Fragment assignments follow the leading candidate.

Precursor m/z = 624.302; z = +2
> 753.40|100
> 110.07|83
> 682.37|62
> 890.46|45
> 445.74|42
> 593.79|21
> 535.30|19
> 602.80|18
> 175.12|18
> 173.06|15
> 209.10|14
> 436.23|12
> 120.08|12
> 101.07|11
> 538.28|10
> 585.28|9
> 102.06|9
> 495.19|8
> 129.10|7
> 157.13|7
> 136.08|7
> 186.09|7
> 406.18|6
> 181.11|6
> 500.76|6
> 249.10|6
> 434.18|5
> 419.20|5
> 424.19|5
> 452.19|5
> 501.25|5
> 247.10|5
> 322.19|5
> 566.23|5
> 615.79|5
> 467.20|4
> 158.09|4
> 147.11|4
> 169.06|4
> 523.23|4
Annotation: 175.12: y1 | 322.19: y2 | 436.23: y3 | 535.30: y4 | 682.37: y5 | 753.40: y6 | 890.46: y7 | 445.74: y7(2+) | 538.28: y9(2+) | 173.06: b1 | 495.19: b4 | 566.23: b5 | 158.09: y1-NH3 | 419.20: y3-NH3 | 501.25: y8-NH3(2+) | 467.20: a4 | 615.79: precursor-NH3(2+) | 181.11: internal HA-CO | 186.09: internal GQ | 209.10: internal HA | 101.07: imm(Q) | 102.06: imm(E) | 110.07: imm(H) | 120.08: imm(F)
Likeliest peptide: [Carbamyl]-EGQHAFVNFR (confidence 0.90)
Molecular formula: C55H78N18O16
Cleavages seen: 8 of 9
Neutral mass: 1246.589 Da
Order not fixed by the main ion series: G2-Q3

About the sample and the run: The protease used was trypsin. The technique used to fragment the peptides was HCD.